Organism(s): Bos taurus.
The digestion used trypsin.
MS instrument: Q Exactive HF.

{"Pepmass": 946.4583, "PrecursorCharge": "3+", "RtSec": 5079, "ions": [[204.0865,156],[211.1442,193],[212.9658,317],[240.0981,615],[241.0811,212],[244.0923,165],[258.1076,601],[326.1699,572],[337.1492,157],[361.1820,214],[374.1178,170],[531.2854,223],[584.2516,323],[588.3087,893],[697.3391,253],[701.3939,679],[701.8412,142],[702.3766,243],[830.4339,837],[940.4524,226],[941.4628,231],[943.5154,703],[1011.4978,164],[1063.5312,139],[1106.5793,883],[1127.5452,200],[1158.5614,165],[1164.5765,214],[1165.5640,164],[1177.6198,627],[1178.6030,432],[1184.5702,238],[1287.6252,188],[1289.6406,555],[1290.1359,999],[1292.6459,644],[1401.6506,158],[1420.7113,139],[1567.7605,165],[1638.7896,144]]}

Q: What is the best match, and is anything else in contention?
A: EIPLDKEMQDAFQN[Deamidated]AYLELGGLGER, strong

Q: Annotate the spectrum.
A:
y3 +GER: 361.1820
y5 +GL: 531.2854
y6 +G: 588.3087
y7 +L: 701.3939
y8 +E: 830.4339
y9 +L: 943.5154
y10 +Y: 1106.5793
y11 +A: 1177.6198
y12 +N[Deamidated]: 1292.6459
y13 +Q: 1420.7113
y14 +F: 1567.7605
y15 +A: 1638.7896
y17²⁺ +QD: 941.4628
y13-H2O²⁺: 701.8412
precursor-H2O³⁺: 940.4524
int. IP: 211.1442
int. QD: 244.0923
int. PLD: 326.1699

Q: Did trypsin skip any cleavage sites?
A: 1 left uncut: after K6.

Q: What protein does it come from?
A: Sodium/potassium-transporting ATPase subunit alpha-2 (ATP1A2, A2VDL6), residues 524 to 548.

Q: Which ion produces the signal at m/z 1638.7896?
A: That peak, m/z 1638.7896, is y15: the last 15 residues (AFQNAYLELGGLGER), charge 1+.

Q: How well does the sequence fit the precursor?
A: Since the calculated m/z is 946.4603, the error works out to -2.1 ppm.